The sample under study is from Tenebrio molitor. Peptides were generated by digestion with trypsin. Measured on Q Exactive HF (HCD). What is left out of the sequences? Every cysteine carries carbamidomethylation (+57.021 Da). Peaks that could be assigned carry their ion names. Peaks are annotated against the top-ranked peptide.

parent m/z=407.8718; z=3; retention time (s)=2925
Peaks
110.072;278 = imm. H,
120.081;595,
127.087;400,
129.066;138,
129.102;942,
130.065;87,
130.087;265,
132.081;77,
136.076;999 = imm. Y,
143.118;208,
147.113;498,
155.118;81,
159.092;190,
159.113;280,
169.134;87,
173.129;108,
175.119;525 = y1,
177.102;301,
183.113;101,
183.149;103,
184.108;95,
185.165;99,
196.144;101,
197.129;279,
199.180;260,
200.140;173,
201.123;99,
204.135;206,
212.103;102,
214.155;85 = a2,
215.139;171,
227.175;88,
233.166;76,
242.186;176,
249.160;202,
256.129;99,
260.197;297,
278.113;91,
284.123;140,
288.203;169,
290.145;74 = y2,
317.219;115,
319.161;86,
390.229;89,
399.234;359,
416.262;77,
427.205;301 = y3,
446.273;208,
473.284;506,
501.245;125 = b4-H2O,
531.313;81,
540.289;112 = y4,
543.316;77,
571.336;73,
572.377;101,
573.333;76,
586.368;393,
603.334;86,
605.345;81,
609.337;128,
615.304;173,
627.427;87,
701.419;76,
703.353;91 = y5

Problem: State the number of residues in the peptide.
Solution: Peptide length = 9 residues.

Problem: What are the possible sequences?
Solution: QIYNYIHDR - near certain, 99%